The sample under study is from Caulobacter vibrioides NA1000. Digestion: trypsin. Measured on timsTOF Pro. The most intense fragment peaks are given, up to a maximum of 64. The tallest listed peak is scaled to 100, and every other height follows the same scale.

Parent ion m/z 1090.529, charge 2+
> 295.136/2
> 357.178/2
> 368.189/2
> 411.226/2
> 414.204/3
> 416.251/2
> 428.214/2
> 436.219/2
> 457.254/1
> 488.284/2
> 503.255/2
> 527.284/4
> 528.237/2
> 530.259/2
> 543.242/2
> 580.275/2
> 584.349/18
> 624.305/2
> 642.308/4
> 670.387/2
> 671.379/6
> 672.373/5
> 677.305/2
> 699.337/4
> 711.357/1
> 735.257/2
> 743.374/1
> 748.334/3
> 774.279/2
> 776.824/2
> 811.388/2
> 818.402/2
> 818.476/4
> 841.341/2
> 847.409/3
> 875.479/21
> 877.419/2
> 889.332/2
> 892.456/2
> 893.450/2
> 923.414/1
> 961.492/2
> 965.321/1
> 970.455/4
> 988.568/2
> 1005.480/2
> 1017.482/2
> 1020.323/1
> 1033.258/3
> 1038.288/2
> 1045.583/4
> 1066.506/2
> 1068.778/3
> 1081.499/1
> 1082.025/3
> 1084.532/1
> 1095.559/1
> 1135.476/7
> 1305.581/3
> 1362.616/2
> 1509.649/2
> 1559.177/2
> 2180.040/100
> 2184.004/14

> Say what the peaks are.
- y5, 584.35
- y6 +S, 671.38
- y8 +GF, 875.48
- y9 +I, 988.57
- y10 +G, 1045.58
- y19^2+, 1005.48
- b4, 357.18
- b5 +A, 428.21
- b6 +V, 527.28
- b7 +D, 642.31
- b8 +G, 699.34
- b11 +FC(cam)E, 1135.48
- b13 +GI, 1305.58
- b14 +G, 1362.62
- b15 +F, 1509.65
- b7-H2O, 624.31
- p-H2O^2+, 1081.50
- p-NH3^2+, 1082.03
- p, 2180.04

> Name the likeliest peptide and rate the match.
GLADAVDGFC(cam)EGIGFSPAQIR (almost certain)

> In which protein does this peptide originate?
Imidazolonepropionase (hutI, B8H2S2), residues 204 to 224.

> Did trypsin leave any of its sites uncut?
Missed sites: 0.

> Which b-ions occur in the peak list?
b4, b5, b6, b7, b8, b11, b13, b14 and b15.